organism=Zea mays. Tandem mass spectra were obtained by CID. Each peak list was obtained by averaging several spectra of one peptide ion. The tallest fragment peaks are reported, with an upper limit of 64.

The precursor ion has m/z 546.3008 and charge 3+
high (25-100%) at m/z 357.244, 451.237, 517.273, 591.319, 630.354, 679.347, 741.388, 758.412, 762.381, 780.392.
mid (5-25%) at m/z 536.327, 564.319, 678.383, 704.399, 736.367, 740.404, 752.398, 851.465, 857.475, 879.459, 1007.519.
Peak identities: 357.244 (y3) | 451.237 (b3) | 517.273 (y4) | 536.327 (a4) | 564.319 (b4) | 630.354 (y5) | 679.347 (b5) | 741.388 (y6-NH3) | 752.398 (a6) | 758.412 (y6) | 762.381 (b6-H2O) | 780.392 (b6) | 851.465 (a7) | 857.475 (y7) | 879.459 (b7) | 1007.519 (b8)
Possible peptides: {"RFFLDTVQIC[Carbamidomethyl]PLK": "99%"}
PTMs: carbamidomethylation on C10
Elemental formula: C76H121N19O19S
Calculated mass: 1635.8807 Da
Matched intensity: 85%
Residues whose order the peaks leave open: R1-F3, P11-K13